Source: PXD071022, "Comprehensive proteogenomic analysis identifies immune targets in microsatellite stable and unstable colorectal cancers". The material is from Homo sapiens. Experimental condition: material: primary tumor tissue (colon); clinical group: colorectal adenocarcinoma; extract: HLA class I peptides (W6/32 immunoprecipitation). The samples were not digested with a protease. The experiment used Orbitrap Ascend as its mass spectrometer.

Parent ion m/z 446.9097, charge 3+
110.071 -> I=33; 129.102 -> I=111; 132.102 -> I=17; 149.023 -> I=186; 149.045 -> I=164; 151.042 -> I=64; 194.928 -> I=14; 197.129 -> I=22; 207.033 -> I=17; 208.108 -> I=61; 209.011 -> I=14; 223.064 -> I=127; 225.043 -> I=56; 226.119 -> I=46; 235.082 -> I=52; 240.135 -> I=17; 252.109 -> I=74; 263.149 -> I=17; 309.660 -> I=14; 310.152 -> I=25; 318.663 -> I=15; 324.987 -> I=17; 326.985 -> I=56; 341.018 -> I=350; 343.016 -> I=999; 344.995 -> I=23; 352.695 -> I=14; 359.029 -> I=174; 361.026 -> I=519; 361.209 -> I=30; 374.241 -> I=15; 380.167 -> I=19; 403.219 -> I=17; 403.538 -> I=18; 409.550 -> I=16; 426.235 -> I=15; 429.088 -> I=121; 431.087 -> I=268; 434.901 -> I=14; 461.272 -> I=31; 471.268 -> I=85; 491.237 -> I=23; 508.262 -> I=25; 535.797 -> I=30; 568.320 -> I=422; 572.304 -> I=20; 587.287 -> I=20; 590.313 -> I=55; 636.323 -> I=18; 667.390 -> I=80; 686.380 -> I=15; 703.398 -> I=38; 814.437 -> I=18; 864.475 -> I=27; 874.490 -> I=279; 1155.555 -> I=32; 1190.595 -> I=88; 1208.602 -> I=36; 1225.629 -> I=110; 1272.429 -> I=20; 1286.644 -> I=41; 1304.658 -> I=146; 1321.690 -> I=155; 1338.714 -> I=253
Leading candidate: NHQKQLESNKI
Conf.: 0.90
PTMs: none
Elemental formula: C56H95N19O19
Monoisotopic mass: 1337.7052 Da
Error: +1.6 ppm
Matched intensity: 16%
Observed mass: 1337.707 Da
Labelled peaks:
110.071: imm H
132.102: y1
235.082: b2-NH3
252.109: b2
309.660: b5-H2O++
310.152: b5-NH3++
318.663: b5++
374.241: y3
380.167: b3
461.272: y4
471.268: y8-H2O++
491.237: b4-NH3
508.262: b4
535.797: y9-NH3++
572.304: y5-H2O
590.313: y5
636.323: b5
686.380: y6-NH3
703.398: y6
814.437: y7-NH3
1190.595: b10-NH3
1338.714: p